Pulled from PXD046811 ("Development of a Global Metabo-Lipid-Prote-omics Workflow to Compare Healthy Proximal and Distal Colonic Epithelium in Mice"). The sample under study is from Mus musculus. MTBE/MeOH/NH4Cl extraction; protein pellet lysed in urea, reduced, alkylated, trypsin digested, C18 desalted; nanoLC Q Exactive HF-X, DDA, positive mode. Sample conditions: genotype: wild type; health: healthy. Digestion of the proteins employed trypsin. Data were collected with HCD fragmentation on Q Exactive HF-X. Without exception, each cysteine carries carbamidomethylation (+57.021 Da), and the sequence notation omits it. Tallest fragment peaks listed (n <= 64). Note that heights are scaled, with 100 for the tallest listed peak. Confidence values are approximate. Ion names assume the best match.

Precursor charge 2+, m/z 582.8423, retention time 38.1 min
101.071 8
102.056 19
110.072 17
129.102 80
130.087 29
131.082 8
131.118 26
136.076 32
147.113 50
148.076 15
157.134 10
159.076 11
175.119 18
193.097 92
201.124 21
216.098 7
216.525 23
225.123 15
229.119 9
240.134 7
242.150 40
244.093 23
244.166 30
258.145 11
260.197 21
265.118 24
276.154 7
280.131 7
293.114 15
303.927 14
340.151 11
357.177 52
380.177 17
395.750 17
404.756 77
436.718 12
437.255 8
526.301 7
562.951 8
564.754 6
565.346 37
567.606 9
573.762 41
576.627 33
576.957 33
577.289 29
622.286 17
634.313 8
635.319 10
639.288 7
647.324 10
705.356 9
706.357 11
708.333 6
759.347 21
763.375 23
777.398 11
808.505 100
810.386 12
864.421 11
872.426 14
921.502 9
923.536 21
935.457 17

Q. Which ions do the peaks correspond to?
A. 808.505 = y7; 129.102 = y1-H2O; 404.756 = y7++; 357.177 = b3; 147.113 = y1; 242.150 = b2; 565.346 = internal PPNKK; 244.166 = y2; 130.087 = y1-NH3; 923.536 = y8; 225.123 = b2-NH3; 340.151 = b3-NH3; 101.071 = imm. Q; 526.301 = y9++

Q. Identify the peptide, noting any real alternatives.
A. LQDPPNKKPK
Chance of being right: 99%